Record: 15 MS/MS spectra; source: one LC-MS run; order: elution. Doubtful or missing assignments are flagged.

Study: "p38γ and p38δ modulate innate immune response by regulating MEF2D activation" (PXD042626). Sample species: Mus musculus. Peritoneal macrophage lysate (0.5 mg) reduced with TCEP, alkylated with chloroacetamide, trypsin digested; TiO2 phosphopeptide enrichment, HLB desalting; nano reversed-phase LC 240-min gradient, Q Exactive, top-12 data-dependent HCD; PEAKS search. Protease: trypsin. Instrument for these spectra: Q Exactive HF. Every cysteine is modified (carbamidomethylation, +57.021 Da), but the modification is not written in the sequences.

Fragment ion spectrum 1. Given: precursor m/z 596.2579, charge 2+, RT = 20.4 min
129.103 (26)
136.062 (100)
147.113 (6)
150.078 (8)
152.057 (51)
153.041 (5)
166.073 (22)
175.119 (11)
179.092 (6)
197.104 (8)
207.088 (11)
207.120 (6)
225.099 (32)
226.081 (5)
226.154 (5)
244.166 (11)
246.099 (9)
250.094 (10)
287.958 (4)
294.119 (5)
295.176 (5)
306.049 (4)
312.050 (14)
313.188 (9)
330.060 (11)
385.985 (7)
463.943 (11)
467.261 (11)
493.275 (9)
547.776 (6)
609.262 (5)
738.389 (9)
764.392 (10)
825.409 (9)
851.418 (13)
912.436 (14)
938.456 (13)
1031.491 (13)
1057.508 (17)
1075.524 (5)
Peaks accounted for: {"y1-H2O": 129.103, "y1": 147.113, "a2": 197.104, "b2-H2O": 207.088, "b2": 225.099, "y2-H2O": 226.154, "y2": 244.166, "b3-H2O": 294.119, "y3-H3PO4": 313.188, "y5": 609.262}
Call: HSSPSSPTS(+79.97)PK [80%]; HSS(+79.97)PSSPTSPK [10%]
Taxon: Mus musculus | Measured neutral mass: 1190.501 Da

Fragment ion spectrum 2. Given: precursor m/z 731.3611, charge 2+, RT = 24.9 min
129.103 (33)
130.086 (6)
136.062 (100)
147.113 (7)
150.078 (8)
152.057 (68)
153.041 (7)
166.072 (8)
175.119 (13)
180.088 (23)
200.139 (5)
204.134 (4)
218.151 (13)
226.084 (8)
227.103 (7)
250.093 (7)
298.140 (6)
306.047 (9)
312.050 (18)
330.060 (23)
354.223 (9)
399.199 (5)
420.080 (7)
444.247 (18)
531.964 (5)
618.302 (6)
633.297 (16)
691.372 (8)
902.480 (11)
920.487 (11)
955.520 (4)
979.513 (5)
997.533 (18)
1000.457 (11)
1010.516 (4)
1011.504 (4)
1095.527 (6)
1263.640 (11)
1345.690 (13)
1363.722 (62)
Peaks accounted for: {"y1-H2O": 129.103, "y1-NH3": 130.086, "y1": 147.113, "y2-H2O": 200.139, "y2": 218.151, "b3-H3PO4": 354.223, "y4": 444.247, "b9-H3PO4": 920.487, "b9-H2O": 1000.457, "y10": 1010.516}
Call: KRS(+79.97)PSPSPTPEAK [70%]; KRSPSPS(+79.97)PTPEAK [10%]; KRSPS(+79.97)PSPTPEAK [5%]; something else [15%]
Taxon: Mus musculus | Measured neutral mass: 1460.708 Da

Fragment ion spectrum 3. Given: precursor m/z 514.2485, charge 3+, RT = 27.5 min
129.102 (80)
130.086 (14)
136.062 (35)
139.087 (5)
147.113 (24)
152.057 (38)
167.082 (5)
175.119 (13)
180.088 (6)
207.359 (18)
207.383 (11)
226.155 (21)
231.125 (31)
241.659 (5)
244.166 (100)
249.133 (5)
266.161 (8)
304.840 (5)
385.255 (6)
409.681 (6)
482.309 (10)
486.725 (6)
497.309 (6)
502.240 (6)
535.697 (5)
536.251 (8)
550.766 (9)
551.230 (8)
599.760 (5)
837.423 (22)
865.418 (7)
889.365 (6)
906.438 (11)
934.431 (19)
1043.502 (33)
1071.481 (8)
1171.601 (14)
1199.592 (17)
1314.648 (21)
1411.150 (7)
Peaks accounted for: {"y1-H2O": 129.102, "y1-NH3": 130.086, "y1": 147.113, "y2-H2O": 226.155, "y2": 244.166, "b2-NH3": 249.133, "b2": 266.161, "y5": 497.309, "b9-H3PO4 2+": 502.240, "b10-H3PO4 2+": 550.766, "b9 2+": 551.230, "b10 2+": 599.760, "b11-H3PO4": 1199.592, "y12-H3PO4": 1314.648}
Call: KHS(+79.97)PDRQDGPVPK [99%]
Matched intensity: 49% | Taxon: Mus musculus | Measured neutral mass: 1539.724 Da | Stretches of unproven order: K1-H2, S3-D8

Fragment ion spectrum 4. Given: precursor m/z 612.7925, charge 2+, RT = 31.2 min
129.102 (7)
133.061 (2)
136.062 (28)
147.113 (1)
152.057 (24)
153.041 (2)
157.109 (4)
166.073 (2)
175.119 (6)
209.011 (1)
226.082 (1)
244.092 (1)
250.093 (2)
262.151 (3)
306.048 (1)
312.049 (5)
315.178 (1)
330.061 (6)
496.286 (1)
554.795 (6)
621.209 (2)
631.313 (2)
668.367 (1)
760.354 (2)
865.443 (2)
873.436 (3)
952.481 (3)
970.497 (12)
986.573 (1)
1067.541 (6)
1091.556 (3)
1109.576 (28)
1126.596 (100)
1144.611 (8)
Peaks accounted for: {"y1-H2O": 157.109, "y1": 175.119, "y2": 262.151, "b4": 496.286, "y6-H3PO4": 631.313, "b6": 668.367, "y7-H3PO4": 760.354, "b8-H3PO4": 865.443, "y8-H3PO4": 873.436, "b9-H3PO4": 952.481, "y9-H3PO4": 970.497}
Call: RPLEATQS(+79.97)SR [80%]; RPLEAT(+79.97)QSSR [5%]; something else [15%]
Taxon: Mus musculus | Measured neutral mass: 1223.570 Da

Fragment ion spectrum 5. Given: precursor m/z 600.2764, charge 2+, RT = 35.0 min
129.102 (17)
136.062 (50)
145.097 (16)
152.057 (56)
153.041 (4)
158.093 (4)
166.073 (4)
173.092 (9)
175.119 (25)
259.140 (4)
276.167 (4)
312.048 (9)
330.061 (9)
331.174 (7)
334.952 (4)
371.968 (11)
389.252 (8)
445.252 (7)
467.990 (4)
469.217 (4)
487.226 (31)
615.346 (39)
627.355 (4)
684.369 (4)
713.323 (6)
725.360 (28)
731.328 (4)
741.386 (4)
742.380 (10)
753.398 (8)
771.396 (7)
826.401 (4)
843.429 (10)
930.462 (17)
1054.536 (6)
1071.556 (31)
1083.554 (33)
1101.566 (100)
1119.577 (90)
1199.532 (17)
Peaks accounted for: {"y1-NH3": 158.093, "y1": 175.119, "y2-NH3": 259.140, "y2": 276.167, "b3": 331.174, "y3": 389.252, "b5-H3PO4": 487.226, "y5": 615.346, "y6-H3PO4": 684.369, "b7-H3PO4": 713.323, "y7-H3PO4": 771.396, "b8-H3PO4": 826.401}
Call: SSRSS(+79.97)PELTR [95%]
Matched intensity: 20% | Taxon: Mus musculus | Measured neutral mass: 1198.538 Da | Stretches of unproven order: S1-R3, S4-S5, P6-E7

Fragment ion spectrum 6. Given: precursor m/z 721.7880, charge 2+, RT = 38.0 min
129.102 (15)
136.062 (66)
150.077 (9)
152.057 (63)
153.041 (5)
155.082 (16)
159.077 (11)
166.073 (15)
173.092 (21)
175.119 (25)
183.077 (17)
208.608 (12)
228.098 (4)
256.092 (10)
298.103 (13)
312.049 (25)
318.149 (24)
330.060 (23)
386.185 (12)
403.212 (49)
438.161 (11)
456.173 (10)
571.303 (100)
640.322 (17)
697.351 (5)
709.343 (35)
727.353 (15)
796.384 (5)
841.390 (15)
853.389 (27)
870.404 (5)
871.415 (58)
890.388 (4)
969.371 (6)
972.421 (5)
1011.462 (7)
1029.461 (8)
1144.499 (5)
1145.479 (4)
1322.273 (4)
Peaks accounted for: {"GT internal": 159.077, "a2": 173.092, "y1": 175.119, "b2-H2O": 183.077, "b3-H2O": 298.103, "y3-NH3": 386.185, "y3": 403.212, "b5-H2O": 456.173, "y5": 571.303, "y6-H3PO4": 640.322, "y7-H3PO4": 727.353, "y9-H3PO4": 871.415, "y9": 969.371, "y11-H3PO4": 1029.461, "y12-H3PO4": 1144.499}
Call: EADGTGSSS(+79.97)PAPMR [95%]
Matched intensity: 47% | Taxon: Mus musculus | Measured neutral mass: 1441.561 Da | Stretches of unproven order: E1-T5, G6-S9, P10-A11, P12-M13

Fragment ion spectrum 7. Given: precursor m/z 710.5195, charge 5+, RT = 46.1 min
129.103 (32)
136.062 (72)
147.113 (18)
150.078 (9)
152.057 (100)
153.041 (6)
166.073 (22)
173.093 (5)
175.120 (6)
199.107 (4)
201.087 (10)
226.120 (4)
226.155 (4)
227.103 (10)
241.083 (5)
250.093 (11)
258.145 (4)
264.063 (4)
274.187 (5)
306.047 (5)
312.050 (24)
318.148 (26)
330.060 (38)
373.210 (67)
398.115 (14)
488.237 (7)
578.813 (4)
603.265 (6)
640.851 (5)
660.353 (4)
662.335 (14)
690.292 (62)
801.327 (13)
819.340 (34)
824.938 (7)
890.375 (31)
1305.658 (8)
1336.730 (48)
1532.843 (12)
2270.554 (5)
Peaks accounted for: {"y1-H2O": 129.103, "y1": 147.113, "EA-CO internal": 173.093, "PE-CO internal": 199.107, "EA internal": 201.087, "PQ internal": 226.120, "b2": 226.155, "PE internal": 227.103, "y2-H2O": 258.145, "y3": 373.210, "y4": 488.237, "y5": 603.265, "b12-NH3 2+": 660.353, "y6": 690.292, "y7-H2O": 801.327, "y7": 819.340, "y8": 890.375, "b12": 1336.730, "b14": 1532.843}
Call: KPQKPVKEEQSGPVDEKGNDS(+79.97)DGEAESDDPEK [85%]; something else [15%]
Matched intensity: 49% | Taxon: Mus musculus | Measured neutral mass: 3547.561 Da | Stretches of unproven order: K1-P2, Q3-G12, P13-V14, D15-E24, P30-E31

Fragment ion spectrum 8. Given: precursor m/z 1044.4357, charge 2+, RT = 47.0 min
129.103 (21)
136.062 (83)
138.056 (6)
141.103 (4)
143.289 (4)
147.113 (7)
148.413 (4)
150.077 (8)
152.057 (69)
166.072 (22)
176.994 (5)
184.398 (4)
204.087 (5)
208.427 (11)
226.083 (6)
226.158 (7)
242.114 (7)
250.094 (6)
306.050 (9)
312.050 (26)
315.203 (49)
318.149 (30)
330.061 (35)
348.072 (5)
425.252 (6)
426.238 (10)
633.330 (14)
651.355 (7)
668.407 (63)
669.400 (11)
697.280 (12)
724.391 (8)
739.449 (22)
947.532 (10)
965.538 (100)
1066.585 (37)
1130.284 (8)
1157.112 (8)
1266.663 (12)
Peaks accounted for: {"y1-H2O": 129.103, "y1": 147.113, "b3-H3PO4": 242.114, "y3": 315.203, "y4-H2O": 425.252, "y4-NH3": 426.238, "y6": 668.407, "y7": 739.449, "y9-H2O": 947.532, "y9": 965.538, "y10": 1066.585, "y12": 1266.663}
Call: TAS(+79.97)EGS(+79.97)EAETPEAPKQPAK [55%]; T(+79.97)ASEGS(+79.97)EAETPEAPKQPAK [25%]; T(+79.97)AS(+79.97)EGSEAETPEAPKQPAK [10%]
Taxon: Mus musculus | Measured neutral mass: 2086.857 Da

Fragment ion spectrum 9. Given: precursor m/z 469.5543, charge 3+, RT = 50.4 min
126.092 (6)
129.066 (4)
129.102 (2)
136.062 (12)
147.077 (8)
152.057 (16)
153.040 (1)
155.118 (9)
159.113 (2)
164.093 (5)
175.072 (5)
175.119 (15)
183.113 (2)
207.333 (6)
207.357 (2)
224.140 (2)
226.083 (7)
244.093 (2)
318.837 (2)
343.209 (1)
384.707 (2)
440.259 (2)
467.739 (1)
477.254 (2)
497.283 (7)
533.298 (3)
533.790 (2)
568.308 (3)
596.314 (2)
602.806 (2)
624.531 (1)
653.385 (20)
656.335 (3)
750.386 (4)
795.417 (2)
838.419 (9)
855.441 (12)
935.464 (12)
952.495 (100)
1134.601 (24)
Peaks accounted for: {"a2": 147.077, "b2": 175.072, "y1": 175.119, "b3-H3PO4": 244.093, "y3": 343.209, "y7 2+": 384.707, "y4": 440.259, "y5": 497.283, "y10 2+": 533.298, "y6": 653.385, "y8-NH3": 838.419, "y8": 855.441, "y9-NH3": 935.464, "y9": 952.495, "y11-H3PO4": 1134.601}
Call: SSS(+79.97)LPSDRGPPAR [90%]
Matched intensity: 69% | Taxon: Mus musculus | Measured neutral mass: 1405.641 Da | Stretches of unproven order: P11-A12

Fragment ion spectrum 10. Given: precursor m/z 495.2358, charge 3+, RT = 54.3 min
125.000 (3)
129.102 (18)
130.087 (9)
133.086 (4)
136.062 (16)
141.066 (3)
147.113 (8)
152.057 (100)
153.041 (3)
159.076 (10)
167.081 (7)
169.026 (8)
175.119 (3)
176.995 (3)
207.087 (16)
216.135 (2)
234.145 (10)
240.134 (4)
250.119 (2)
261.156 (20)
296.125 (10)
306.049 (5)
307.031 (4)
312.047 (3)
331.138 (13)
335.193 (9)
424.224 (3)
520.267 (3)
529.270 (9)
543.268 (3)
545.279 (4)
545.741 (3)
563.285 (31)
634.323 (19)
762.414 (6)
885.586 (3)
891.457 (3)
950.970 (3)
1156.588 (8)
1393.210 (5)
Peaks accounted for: {"y1-H2O": 129.102, "y1-NH3": 130.087, "b2-H2O": 141.066, "y1": 147.113, "b2": 159.076, "y2-H2O": 216.135, "y2": 234.145, "y3": 335.193, "y10-H3PO4 2+": 529.270, "y5-H2O": 545.279, "y5": 563.285, "y6": 634.323, "y7": 762.414, "y8": 891.457}
Call: ASAVS(+79.97)PEKAPMTSK [99%]
Matched intensity: 36% | Taxon: Mus musculus | Measured neutral mass: 1482.686 Da | Stretches of unproven order: A1-S2, A3-P6, P10-M11

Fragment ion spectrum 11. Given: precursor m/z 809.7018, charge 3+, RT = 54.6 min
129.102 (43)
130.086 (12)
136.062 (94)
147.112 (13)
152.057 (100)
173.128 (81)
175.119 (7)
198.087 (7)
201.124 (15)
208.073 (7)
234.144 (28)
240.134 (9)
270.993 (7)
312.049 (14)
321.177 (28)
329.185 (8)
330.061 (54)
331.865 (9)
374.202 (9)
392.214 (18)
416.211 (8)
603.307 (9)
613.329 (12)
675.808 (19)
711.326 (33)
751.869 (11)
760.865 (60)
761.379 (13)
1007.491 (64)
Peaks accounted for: {"y1-H2O": 129.102, "y1-NH3": 130.086, "y1": 147.112, "a2": 173.128, "b2": 201.124, "y2": 234.144, "y3": 321.177, "b3": 329.185, "y4-H2O": 374.202, "y4": 392.214, "b4": 416.211, "y11": 1007.491}
Call: SIQSVKTS(+79.97)RDAS(+79.97)PSSSSAVASSK [30%]; SIQS(+79.97)VKTSRDAS(+79.97)PSSSSAVASSK [20%]; SIQSVKT(+79.97)SRDAS(+79.97)PSSSSAVASSK [20%]; something else [30%]
Measured neutral mass: 2426.084 Da

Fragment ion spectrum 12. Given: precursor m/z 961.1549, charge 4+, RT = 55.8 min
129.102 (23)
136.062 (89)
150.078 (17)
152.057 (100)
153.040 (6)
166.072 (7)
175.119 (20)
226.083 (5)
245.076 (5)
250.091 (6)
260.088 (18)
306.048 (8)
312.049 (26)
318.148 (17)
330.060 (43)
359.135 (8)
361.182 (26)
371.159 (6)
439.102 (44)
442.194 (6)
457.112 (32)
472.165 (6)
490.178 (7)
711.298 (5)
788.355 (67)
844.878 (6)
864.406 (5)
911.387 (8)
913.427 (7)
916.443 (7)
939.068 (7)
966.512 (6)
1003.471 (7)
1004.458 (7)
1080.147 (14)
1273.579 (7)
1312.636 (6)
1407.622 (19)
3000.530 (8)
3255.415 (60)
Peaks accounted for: {"y1": 175.119, "b3": 260.088, "y3": 361.182, "b5-H2O": 472.165, "b5": 490.178, "y8": 788.355, "y16-NH3 2+": 844.878, "y9": 916.443, "y10": 1003.471, "y27-NH3 2+": 1407.622}
Call: SGDETPGS(+79.97)EAPGDKAVEEQGDDQDSEKSKPAGSDGER [30%]; SGDETPGSEAPGDKAVEEQGDDQDS(+79.97)EKSKPAGSDGER [20%]; something else [50%]
Measured neutral mass: 3840.590 Da

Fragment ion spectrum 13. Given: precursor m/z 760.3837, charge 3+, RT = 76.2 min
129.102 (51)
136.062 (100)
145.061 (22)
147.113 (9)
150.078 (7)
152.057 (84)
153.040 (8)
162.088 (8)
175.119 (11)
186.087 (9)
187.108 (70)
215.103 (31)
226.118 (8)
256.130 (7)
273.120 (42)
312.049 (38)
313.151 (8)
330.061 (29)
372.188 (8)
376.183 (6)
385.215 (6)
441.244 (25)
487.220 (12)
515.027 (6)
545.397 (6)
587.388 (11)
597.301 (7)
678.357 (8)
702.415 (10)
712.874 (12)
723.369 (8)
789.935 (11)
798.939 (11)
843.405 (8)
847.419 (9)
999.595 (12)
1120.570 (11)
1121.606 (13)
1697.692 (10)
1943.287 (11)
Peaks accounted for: {"y1-H2O": 129.102, "y1": 147.113, "a2": 187.108, "b2": 215.103, "PSA internal": 256.130, "SGQ internal": 273.120, "PSAG internal": 313.151, "VSGQ internal": 372.188, "PSAGK internal": 441.244, "b5": 487.220, "y5": 587.388, "y6": 702.415, "y9": 999.595}
Call: DVSGQVPSAGKSS(+79.97)PTVDKAQLK [60%]; DVSGQVPSAGKS(+79.97)SPTVDKAQLK [15%]; DVSGQVPS(+79.97)AGKSSPTVDKAQLK [10%]
Taxon: Mus musculus | Measured neutral mass: 2278.129 Da

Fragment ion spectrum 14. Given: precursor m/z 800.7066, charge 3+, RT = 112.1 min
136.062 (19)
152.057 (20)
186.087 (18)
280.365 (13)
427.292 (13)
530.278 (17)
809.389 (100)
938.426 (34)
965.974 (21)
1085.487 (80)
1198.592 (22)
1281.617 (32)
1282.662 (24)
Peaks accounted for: {"b2": 186.087, "y7": 809.389, "y8": 938.426, "y9": 1085.487, "y11": 1281.617}
Call: GQTTGKGPPQS(+79.97)PVFEGVYNNSR [45%]; GQT(+79.97)TGKGPPQSPVFEGVYNNSR [5%]; GQTT(+79.97)GKGPPQSPVFEGVYNNSR [5%]; something else [45%]
Measured neutral mass: 2399.098 Da

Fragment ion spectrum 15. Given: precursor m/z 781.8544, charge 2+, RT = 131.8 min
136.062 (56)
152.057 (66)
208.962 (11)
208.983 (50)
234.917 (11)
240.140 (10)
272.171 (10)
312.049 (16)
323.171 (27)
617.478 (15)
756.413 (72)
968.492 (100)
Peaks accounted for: {"y2": 272.171, "y6": 756.413, "y8": 968.492}
Call: QGS(+79.97)LEPDWGLQPR [90%]
Matched intensity: 41% | Taxon: Mus musculus | Measured neutral mass: 1561.694 Da | Stretches of unproven order: Q1-E5, P6-D7, W8-Q11, P12-R13